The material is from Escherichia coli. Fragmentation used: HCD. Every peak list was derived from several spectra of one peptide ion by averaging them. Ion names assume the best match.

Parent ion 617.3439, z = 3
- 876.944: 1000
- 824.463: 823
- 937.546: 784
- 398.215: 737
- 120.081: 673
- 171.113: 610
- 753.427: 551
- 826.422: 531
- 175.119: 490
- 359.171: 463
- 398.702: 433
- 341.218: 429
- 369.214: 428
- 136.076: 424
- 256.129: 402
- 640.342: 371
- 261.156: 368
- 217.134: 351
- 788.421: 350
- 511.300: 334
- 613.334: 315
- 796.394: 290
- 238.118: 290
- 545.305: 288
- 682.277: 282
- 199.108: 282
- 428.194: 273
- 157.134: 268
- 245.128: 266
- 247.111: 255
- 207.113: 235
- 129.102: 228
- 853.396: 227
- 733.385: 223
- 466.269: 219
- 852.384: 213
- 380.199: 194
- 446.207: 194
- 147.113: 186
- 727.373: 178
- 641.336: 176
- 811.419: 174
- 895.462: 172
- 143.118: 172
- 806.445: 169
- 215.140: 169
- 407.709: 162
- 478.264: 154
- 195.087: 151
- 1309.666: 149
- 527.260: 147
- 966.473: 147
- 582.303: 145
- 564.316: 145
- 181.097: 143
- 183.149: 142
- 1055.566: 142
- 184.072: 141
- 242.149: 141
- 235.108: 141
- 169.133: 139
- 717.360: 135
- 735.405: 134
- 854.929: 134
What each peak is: 147.11 y1, 261.16 y3, 398.22 y4, 511.30 y5, 640.34 y6, 753.43 y7, 824.46 y8, 937.55 y9, 199.11 b2, 256.13 b3, 369.21 b4, 466.27 b5, 613.33 b6, 727.37 b7, 129.10 y1-18, 380.20 y4-18, 181.10 b2-18, 238.12 b3-18, 796.39 b8-18, 895.46 b9-18, 171.11 a2, 341.22 a4, 195.09 HG internal, 217.13 PF-28 internal, 245.13 PF internal, 359.17 PFN internal, 446.21 PFNS internal, 120.08 Imm-F, 641.34 y6 13C
Candidates, best first:
1. PTGLPFNSVIALELHGGK: very high
Theoretical neutral mass: 1849.0098 Da; Bond coverage: 14 of 17; From protein: Glutaminase 1 (glsA1, P77454); Location: 93-110; Organism: Escherichia coli